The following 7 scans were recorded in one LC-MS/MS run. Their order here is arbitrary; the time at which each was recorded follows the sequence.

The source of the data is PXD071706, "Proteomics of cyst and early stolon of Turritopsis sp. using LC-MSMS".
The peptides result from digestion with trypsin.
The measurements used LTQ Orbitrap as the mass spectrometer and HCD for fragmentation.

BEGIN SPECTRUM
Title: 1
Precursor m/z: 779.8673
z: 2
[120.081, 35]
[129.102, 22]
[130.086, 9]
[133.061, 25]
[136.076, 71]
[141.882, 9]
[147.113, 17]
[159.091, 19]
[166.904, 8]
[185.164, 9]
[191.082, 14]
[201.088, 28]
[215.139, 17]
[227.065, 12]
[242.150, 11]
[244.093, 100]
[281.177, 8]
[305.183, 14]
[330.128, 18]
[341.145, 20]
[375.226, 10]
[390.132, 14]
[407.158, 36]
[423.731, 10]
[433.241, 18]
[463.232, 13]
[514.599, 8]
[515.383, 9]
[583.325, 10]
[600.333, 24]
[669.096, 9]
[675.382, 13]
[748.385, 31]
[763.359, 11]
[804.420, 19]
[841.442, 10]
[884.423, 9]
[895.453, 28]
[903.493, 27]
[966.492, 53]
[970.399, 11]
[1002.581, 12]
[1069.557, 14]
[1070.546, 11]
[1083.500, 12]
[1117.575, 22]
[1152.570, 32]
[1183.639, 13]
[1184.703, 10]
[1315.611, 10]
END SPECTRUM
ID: DQYWAFSDIQTGK
ID confidence: 99%
Fragment ions:
147.113: y1
305.183: y3
433.241: y4
748.385: y7
895.453: y8
966.492: y9
1152.570: y10
244.093: b2
407.158: b3
129.102: y1-18
130.086: y1-17
227.065: b2-17
390.132: b3-17
242.150: int IQ
120.081: immonium F
136.076: immonium Y
159.091: immonium W
Recorded at 50.9 min

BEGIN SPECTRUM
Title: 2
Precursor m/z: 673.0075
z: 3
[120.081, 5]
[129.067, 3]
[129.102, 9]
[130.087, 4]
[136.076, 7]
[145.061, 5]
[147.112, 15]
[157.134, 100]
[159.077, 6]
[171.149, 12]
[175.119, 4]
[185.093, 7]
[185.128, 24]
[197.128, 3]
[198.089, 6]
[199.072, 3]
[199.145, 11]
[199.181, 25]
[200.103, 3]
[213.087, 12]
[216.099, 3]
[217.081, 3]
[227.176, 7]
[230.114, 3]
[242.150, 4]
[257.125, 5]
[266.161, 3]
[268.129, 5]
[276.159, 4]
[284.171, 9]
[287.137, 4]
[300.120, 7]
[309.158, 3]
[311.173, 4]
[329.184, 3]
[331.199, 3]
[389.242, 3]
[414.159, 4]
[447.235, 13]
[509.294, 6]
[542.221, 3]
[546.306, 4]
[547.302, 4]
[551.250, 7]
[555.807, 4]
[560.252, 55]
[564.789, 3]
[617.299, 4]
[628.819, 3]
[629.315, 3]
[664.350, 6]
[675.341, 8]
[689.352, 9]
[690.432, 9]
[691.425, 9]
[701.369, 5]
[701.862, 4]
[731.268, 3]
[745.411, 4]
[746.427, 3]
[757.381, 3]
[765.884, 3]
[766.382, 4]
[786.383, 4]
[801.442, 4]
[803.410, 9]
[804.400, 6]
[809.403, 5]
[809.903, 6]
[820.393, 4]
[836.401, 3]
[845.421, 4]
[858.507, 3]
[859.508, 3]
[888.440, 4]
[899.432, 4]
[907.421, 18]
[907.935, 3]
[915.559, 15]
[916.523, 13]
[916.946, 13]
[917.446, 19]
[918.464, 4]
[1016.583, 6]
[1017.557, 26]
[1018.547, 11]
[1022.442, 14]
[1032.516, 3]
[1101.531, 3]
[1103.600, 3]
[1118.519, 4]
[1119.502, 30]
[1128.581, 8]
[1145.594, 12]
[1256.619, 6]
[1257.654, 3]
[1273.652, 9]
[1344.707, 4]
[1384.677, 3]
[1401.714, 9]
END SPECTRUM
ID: AIGSASEGAQQTLQEVYHK
ID confidence: 99%
Fragment ions:
147.112: y1
284.171: y2
447.235: y3
546.306: y4
675.341: y5
803.410: y6
1145.594: y9
1273.652: y10
1344.707: y11
1401.714: y12
701.369: y12^2
765.884: y13^2
809.403: y14^2
888.440: y16^2
916.946: y17^2
185.128: b2
242.150: b3
329.184: b4
1101.531: b12
129.102: y1-18
130.087: y1-17
266.161: y2-18
786.383: y6-17
1128.581: y9-17
564.789: y9-17^2
1256.619: y10-17
628.819: y10-17^2
1384.677: y12-17
757.381: y13-17^2
836.401: y15-17^2
907.935: y17-18^2
311.173: b4-18
157.134: a2
198.089: int GSA-18
216.099: int GSA
257.125: int GAQ
136.076: immonium Y
766.382: y13^2+i
809.903: y14^2+i
917.446: y17^2+i
Recorded at 37.1 min

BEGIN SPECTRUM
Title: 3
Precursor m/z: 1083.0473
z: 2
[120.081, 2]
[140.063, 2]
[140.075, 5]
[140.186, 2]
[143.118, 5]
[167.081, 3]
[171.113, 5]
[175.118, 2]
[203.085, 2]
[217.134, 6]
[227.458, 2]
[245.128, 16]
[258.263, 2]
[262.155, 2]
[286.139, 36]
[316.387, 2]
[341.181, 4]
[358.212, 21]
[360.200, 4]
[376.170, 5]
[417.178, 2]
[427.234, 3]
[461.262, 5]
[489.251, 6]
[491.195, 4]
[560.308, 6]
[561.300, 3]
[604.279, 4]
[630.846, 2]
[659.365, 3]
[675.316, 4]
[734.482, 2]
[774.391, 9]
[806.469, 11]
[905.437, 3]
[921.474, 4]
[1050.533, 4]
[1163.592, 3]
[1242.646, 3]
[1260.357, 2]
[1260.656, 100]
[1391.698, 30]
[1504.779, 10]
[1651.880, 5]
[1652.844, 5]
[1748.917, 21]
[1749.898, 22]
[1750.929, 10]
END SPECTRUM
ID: AVDMPFLMPIEDVFSIQGR
ID confidence: 99%
Fragment ions:
175.118: y1
360.200: y3
560.308: y5
921.474: y8
1050.533: y9
1163.592: y10
1260.656: y11
1391.698: y12
1504.779: y13
1651.880: y14
1748.917: y15
171.113: b2
286.139: b3
417.178: b4
774.391: b7
905.437: b8
1242.646: y11-18
143.118: a2
217.134: int PF-28
245.128: int PF
358.212: int PFL
376.170: int MPF
489.251: int MPFL
491.195: int DMPF
120.081: immonium F
Recorded at 68.5 min

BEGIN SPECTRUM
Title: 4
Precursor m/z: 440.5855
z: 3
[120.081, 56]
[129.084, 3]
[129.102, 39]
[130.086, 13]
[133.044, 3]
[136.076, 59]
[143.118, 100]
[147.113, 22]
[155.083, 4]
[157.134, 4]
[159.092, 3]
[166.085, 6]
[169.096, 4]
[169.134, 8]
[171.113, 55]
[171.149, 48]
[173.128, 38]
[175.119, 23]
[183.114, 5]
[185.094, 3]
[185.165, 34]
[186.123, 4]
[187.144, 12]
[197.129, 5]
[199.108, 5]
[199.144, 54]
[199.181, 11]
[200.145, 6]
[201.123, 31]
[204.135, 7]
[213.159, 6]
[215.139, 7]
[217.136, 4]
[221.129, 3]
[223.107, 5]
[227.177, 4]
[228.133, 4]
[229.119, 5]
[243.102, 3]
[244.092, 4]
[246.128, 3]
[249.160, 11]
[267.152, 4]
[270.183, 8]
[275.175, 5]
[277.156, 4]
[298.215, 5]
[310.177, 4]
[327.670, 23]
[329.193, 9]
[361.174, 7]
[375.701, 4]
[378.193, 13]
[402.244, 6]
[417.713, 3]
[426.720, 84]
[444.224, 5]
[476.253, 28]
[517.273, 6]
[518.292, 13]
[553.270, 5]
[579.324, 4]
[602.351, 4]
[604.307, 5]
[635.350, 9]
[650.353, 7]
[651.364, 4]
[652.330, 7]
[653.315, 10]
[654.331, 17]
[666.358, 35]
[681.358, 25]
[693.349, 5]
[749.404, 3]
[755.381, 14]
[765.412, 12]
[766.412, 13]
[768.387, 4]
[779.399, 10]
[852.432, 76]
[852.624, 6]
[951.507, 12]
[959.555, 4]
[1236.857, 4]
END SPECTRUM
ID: AVVVVPTHDNLR
ID confidence: 99%
Fragment ions:
175.119: y1
402.244: y3
517.273: y4
654.331: y5
327.670: y5^2
755.381: y6
378.193: y6^2
852.432: y7
426.720: y7^2
951.507: y8
476.253: y8^2
171.113: b2
270.183: b3
417.713: y7-18^2
143.118: a2
298.215: int VVV
Recorded at 29.0 min

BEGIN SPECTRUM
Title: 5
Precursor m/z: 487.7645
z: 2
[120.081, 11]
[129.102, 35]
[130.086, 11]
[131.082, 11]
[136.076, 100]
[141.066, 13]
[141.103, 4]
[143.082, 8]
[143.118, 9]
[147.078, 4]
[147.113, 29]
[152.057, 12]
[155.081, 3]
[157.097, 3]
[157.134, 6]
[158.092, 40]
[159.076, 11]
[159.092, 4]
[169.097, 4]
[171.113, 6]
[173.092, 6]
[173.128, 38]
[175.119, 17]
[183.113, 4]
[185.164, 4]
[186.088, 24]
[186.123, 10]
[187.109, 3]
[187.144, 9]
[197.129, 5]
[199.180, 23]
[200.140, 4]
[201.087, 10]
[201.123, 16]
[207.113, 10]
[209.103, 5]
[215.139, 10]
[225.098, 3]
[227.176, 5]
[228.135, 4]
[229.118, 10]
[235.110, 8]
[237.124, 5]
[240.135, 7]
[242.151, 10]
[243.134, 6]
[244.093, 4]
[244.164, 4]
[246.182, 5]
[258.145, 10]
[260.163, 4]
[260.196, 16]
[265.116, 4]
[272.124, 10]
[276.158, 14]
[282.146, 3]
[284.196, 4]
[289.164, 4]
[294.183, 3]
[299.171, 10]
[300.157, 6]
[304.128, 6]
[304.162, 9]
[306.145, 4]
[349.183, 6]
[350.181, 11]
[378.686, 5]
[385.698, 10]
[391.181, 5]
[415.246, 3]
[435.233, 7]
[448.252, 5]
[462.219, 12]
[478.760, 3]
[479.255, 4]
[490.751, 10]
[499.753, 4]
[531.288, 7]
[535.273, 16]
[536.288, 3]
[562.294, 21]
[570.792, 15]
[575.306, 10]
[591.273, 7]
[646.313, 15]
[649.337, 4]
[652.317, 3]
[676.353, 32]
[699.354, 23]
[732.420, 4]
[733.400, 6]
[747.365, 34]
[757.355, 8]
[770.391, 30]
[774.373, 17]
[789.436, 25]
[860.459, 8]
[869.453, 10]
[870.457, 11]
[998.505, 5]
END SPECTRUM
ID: NALTLADEK
ID confidence: 99%
Fragment ions:
147.113: y1
276.158: y2
391.181: y3
462.219: y4
575.306: y5
676.353: y6
789.436: y7
860.459: y8
186.088: b2
299.171: b3
699.354: b7
129.102: y1-18
130.086: y1-17
258.145: y2-18
282.146: b3-17
158.092: a2
478.760: p-18^2
479.255: p-17^2
300.157: int LAD
Recorded at 26.5 min

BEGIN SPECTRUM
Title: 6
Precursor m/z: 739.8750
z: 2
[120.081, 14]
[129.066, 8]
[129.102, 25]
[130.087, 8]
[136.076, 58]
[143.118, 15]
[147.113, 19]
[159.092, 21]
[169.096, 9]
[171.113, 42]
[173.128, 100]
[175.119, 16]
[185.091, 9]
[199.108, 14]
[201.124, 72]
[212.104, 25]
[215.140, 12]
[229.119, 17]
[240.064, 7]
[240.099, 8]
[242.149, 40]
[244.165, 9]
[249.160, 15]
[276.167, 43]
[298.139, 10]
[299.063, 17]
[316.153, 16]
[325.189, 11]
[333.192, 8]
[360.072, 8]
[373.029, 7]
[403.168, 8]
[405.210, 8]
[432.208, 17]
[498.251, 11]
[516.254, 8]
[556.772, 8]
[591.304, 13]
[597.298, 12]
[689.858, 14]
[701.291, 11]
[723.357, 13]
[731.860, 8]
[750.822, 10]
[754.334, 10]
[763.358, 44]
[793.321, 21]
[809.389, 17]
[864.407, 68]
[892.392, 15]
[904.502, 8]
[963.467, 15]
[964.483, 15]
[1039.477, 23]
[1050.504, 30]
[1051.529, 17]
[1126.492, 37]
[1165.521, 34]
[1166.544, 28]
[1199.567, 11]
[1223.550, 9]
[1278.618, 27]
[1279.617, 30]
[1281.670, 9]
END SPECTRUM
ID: TVLDSVTGDLSDTR
ID confidence: 99%
Fragment ions:
175.119: y1
276.167: y2
591.304: y5
763.358: y7
864.407: y8
963.467: y9
1050.504: y10
1165.521: y11
1278.618: y12
201.124: b2
498.251: b5-18
173.128: a2
1279.617: y12+i
Apparently also in the isolation window: GLAISFVSDEEDAK (2+), giving y1 147.113, b2 171.113, b3 242.149, y7 793.321, y8 892.392, y10 1126.492
Recorded at 45.1 min

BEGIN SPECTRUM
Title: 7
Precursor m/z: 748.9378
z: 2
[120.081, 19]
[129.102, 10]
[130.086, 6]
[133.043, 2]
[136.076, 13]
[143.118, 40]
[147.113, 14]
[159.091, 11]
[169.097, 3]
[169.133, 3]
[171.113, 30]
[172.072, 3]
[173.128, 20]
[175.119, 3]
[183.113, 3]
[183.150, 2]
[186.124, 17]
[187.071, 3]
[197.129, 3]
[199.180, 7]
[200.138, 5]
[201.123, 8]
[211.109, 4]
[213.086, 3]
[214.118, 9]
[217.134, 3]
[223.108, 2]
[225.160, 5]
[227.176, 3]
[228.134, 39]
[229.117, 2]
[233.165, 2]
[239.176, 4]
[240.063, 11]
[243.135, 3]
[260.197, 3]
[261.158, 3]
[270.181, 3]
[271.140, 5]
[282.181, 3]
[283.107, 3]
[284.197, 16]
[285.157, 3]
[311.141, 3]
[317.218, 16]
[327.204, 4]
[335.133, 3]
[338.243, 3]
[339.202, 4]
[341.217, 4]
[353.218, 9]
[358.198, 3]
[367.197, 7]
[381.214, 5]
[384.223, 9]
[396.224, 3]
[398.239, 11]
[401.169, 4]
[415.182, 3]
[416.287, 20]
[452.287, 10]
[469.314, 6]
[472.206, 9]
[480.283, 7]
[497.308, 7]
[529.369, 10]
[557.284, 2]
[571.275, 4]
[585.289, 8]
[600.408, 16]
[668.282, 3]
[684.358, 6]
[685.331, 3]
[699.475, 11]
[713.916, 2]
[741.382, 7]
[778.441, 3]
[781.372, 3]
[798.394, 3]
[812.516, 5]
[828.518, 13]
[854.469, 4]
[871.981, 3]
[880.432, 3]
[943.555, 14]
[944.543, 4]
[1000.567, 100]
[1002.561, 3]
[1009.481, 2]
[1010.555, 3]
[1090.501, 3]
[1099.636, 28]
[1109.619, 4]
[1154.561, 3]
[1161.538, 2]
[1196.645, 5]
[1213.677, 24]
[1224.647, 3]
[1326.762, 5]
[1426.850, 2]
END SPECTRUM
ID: GILNVGDEVAIVGIK
ID confidence: 99%
Fragment ions:
147.113: y1
260.197: y2
317.218: y3
416.287: y4
529.369: y5
600.408: y6
699.475: y7
828.518: y8
1000.567: y10
1099.636: y11
1213.677: y12
1326.762: y13
171.113: b2
284.197: b3
398.239: b4
497.308: b5
798.394: b8
129.102: y1-18
130.086: y1-17
1196.645: y12-17
381.214: b4-17
480.283: b5-17
781.372: b8-17
880.432: b9-17
143.118: a2
469.314: a5
186.124: int NV-28
199.180: int IL-28
200.138: int LN-28
201.123: int EV-28
211.109: int EV-18
214.118: int NV
227.176: int IL
228.134: int LN
229.117: int EV
270.181: int IVG
271.140: int NVG
327.204: int LNV
341.217: int ILN
384.223: int LNVG
401.169: int VGDE
415.182: int DEVA
Recorded at 56.4 min